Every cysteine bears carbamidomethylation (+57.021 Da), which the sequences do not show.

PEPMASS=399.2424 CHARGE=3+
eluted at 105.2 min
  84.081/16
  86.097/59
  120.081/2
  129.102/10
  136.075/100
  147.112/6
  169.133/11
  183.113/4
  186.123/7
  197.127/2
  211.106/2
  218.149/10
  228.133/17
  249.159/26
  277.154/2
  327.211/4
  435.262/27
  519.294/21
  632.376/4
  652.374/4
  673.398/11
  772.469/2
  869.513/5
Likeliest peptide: LNVPVALRDAK 0.99
Share of listed intensity explained: 48% | Backbone bonds with an ion: 6 of 10 | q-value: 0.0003 | From protein: GST N-terminal domain-containing protein (PP_1822, Q88LV5) | Precursor neutral mass: 1194.705 Da | Order not fixed by the main ion series: L1-N2, A6-D9
Fragment matches:
  84.081/16 <K-NH3 immonium>
  86.097/59 <L/I immonium>
  120.081/2 <none>
  129.102/10 <y1-H2O>
  136.075/100 <none>
  147.112/6 <y1>
  169.133/11 <none>
  183.113/4 <none>
  186.123/7 <none>
  197.127/2 <none>
  211.106/2 <b2-NH3>
  218.149/10 <y2>
  228.133/17 <b2>
  249.159/26 <none>
  277.154/2 <none>
  327.211/4 <none>
  435.262/27 <y8(2+)>
  519.294/21 <none>
  632.376/4 <none>
  652.374/4 <int PVALRD>
  673.398/11 <y6>
  772.469/2 <y7>
  869.513/5 <y8>

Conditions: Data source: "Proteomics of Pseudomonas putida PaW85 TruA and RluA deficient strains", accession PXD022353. The sample was prepared from Pseudomonas putida KT2440. The proteins were cleaved with trypsin. Acquisition instrument: LTQ Orbitrap XL.